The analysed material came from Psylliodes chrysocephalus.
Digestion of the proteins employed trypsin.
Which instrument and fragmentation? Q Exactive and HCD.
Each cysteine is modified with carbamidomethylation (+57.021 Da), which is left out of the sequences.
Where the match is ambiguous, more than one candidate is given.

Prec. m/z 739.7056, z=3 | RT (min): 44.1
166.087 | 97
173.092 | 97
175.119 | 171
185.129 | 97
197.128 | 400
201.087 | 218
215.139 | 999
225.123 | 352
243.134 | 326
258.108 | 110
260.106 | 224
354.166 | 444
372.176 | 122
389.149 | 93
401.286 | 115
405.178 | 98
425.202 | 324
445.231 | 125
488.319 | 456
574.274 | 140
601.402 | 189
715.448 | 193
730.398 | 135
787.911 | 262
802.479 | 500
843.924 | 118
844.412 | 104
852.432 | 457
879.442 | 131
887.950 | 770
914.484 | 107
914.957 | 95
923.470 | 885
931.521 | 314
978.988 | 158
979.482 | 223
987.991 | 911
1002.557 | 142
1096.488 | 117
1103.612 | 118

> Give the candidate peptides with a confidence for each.
ELEAAEDRAETAESNLSLIR
Assignment confidence: very strong, 99%

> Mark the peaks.
175.119	y1
401.286	y3
488.319	y4
601.402	y5
715.448	y6
802.479	y7
931.521	y8
1002.557	y9
1103.612	y10
730.398	y13++
787.911	y14++
852.432	y15++
887.950	y16++
923.470	y17++
987.991	y18++
243.134	b2
372.176	b3
843.924	y15-NH3++
879.442	y16-NH3++
914.957	y17-NH3++
978.988	y18-H2O++
979.482	y18-NH3++
225.123	b2-H2O
354.166	b3-H2O
425.202	b4-H2O
1096.488	b10-H2O
215.139	a2
173.092	int(TA)
201.087	int(EA)